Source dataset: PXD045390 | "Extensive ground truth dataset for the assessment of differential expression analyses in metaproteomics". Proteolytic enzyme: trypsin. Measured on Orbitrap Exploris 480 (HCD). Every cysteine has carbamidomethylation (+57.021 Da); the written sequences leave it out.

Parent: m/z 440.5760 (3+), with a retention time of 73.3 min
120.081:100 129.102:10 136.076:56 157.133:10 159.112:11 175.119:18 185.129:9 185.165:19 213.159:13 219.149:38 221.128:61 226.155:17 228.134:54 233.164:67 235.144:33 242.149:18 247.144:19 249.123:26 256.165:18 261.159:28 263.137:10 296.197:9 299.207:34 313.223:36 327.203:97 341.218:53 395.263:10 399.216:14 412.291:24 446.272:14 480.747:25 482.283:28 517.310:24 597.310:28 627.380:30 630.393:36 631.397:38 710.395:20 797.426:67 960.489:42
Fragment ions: y1 +R (175.119) | y4 +HAV (482.283) | y5 +D (597.310) | y6 +I (710.395) | y7 +S (797.426) | y7(2+) (399.216) | y8 +Y (960.489) | y8(2+) (480.747) | b2 +IF (261.159) | a2 (233.164) | imm F (120.081) | imm Y (136.076)
Candidates:
* IFVYSIDHAVR | firm
Precursor error: +2.1 ppm; Intensity explained: 39%; Bond coverage: 7 of 10; Measured neutral mass: 1318.706 Da; Residues whose order the peaks leave open: I1-F2, H8-V10